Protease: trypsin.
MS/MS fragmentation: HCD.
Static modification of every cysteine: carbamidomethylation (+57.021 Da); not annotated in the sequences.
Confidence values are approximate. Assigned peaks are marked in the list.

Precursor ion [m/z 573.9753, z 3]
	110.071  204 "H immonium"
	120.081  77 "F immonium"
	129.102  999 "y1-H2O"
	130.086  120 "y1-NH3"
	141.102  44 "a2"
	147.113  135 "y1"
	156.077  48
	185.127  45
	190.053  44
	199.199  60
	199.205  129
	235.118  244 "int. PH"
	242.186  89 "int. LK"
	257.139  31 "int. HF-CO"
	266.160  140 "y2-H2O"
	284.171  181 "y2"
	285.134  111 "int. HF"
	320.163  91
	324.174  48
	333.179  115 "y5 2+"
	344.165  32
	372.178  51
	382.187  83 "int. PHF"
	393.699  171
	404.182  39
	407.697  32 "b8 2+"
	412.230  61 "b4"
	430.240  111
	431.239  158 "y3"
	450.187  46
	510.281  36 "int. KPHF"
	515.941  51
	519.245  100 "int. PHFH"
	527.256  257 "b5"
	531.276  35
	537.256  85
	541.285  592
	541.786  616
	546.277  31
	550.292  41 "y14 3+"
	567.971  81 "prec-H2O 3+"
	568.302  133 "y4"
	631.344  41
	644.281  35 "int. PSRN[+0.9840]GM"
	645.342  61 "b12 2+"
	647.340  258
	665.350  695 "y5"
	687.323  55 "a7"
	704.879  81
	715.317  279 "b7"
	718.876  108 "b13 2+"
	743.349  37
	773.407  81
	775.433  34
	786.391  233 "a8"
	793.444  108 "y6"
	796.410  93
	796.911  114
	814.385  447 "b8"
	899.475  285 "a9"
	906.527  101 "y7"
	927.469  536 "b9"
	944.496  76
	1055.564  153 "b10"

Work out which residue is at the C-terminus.
Lysine (K).

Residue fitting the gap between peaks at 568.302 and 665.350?
Spacing 97.048 -> proline (P), residue mass 97.053.

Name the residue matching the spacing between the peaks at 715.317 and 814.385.
The step is 99.068; valine (V) has residue mass 99.068 and matches it.

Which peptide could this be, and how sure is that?
* APSRN[+0.9840]GMVLKPHFHK - 0.99